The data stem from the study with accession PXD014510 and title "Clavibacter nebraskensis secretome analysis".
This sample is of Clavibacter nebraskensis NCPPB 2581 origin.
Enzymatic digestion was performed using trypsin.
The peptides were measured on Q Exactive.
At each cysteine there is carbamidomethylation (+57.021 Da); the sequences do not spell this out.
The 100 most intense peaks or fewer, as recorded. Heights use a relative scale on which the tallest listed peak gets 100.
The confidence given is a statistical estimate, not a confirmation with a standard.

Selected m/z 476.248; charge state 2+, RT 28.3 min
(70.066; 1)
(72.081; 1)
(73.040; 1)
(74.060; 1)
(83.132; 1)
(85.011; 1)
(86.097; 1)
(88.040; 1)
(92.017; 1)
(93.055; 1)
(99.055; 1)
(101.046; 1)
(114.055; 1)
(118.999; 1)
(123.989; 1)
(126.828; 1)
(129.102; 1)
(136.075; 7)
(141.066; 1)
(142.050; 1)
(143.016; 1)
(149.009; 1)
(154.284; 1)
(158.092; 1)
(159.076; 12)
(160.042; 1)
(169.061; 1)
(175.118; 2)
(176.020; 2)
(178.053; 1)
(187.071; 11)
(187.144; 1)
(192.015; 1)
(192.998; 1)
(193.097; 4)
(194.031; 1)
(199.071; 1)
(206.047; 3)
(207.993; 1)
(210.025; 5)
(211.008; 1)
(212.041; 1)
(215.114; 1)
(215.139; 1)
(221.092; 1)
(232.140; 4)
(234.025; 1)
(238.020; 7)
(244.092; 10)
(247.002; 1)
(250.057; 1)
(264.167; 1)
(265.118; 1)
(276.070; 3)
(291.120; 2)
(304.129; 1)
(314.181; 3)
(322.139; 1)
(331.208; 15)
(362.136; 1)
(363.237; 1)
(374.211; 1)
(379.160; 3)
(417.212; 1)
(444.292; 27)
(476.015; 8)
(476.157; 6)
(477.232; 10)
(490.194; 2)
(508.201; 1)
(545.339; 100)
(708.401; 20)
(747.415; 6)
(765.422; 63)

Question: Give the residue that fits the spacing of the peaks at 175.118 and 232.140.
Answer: The difference is 57.022, which corresponds to glycine (G), residue mass 57.021.

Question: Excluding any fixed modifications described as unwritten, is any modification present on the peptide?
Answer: No.

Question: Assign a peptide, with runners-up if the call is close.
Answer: DAGYTIVGR
How sure: high

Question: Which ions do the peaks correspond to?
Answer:
72.08,imm(V)
74.06,imm(T)
86.10,imm(L/I)
88.04,a1
136.08,imm(Y)
158.09,y1-NH3
159.08,a2
169.06,b2-H2O
175.12,y1
187.07,b2
187.14,int. TI-CO
193.10,int. GY-CO
215.11,y2-NH3
215.14,int. TI
221.09,int. GY
232.14,y2
244.09,b3
264.17,y5-H2O^2+
265.12,int. YT
304.13,int. GYT-H2O
314.18,y3-NH3
322.14,int. GYT
331.21,y3
374.21,y7-H2O^2+
444.29,y4
490.19,b5-H2O
508.20,b5
545.34,y5
708.40,y6
747.42,y7-H2O
765.42,y7